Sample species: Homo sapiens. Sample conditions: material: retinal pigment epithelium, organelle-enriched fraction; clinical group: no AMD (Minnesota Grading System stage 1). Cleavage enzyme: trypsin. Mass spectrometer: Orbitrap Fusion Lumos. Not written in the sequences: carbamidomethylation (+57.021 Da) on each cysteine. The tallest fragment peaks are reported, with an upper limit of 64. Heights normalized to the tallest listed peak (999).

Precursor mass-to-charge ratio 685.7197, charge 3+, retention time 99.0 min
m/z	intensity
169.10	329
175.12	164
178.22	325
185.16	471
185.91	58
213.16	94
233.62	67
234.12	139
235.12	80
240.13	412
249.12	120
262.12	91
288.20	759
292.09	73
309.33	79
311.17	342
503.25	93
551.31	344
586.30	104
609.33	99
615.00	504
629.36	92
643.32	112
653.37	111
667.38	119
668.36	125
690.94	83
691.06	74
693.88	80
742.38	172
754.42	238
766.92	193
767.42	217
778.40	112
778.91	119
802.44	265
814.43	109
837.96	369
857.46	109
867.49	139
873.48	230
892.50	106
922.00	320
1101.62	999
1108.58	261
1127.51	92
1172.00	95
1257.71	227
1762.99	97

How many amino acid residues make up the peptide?
19 residues long.

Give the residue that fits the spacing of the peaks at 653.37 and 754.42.
The distance between the peaks is 101.05, which fits the residue mass of threonine (T), 101.05.

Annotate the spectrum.
y1 +R (175.12), y2 +L (288.20), y5 +HLD (653.37), y6 +T (754.42), y9 +PHL (1101.62), y9++ (551.31), y11 +GV (1257.71), y13++ +FQ (766.92), y14++ +A (802.44), y15++ +A (837.96), y16++ +A (873.48), y17++ +P (922.00), y17+++ (615.00), b2 +VI (213.16), a2 (185.16), internal PA (169.10), internal PH (235.12), internal PAA (240.13), internal PAAA (311.17), internal PAAAFQ (586.30), y13++ M+1 (767.42)

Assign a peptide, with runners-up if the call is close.
VIPAAAFQGVPHLTHLDLR, almost certain